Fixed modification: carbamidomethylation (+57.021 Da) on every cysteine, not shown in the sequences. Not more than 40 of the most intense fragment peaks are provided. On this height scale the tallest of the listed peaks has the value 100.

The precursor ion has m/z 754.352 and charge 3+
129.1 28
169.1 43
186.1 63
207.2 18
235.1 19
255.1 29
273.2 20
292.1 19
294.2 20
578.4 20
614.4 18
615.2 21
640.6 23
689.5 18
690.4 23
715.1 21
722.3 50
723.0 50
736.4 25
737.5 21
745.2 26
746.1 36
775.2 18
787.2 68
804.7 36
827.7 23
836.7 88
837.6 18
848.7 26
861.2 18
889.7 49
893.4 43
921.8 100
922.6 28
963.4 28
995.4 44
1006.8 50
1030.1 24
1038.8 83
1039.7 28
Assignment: GQSFGLVESEGGHNM[Oxidation]HGNIFK (0.99)
Modifications: oxidation on M15
Theoretical neutral mass: 2260.0331 Da
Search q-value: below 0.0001
Protein: Aspartic protease 3 (ASP3, Q6J6C2)
Protein positions: 367-387
Species: Toxoplasma gondii
Neutral mass: 2260.034 Da
What each peak is:
294.2 y2
578.4 y5
614.4 y11^2
722.3 y13^2
787.2 y14^2
836.7 y15^2
893.4 y16^2
921.8 y17^2
995.4 y18^2
1038.8 y19^2
186.1 b2
273.2 b3
689.5 b7
129.1 y1-H2O
255.1 b3-H2O

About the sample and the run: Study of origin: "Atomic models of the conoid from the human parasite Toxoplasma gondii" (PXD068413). Species sampled: Toxoplasma gondii. Digestion enzyme: trypsin. What were the spectra measured on? Orbitrap Eclipse. Expect fragment mass errors of up to 0.5 m/z.